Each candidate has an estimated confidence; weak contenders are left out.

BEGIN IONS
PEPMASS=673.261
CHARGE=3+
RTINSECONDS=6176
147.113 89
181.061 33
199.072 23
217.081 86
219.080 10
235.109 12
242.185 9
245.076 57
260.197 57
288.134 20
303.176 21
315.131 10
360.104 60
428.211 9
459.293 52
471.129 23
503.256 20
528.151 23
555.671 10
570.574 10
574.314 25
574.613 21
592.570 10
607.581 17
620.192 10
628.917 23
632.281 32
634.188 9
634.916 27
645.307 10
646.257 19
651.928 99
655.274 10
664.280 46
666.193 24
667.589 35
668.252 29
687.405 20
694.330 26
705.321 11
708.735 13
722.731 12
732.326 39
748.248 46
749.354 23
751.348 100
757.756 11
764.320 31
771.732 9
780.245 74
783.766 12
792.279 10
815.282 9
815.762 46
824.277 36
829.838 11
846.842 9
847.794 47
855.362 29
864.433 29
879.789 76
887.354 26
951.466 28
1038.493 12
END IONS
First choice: DEDMAEPDNM[+15.9949]EIDAQIK plus a calcium ion in place of two protons (+37.947 Da), site not determined (good)
What each peak is:
147.113 y1
217.081 a2
242.185 y2-H2O
245.076 b2
260.197 y2
315.131 int DAQ
360.104 b3
428.211 int IDAQ
459.293 y4
574.314 y5
634.916 y16^3+
645.307 y11^2+
651.928 p-CH4SO^3+
667.589 p-NH3^3+
687.405 y6
764.320 y13^2+
829.838 y14^2+
887.354 y15^2+

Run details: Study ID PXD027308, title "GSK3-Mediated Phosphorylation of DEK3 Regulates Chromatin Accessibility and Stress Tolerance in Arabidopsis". Species: Arabidopsis thaliana. Cleavage enzyme: trypsin. MS2 spectra: HCD, acquired on Q Exactive.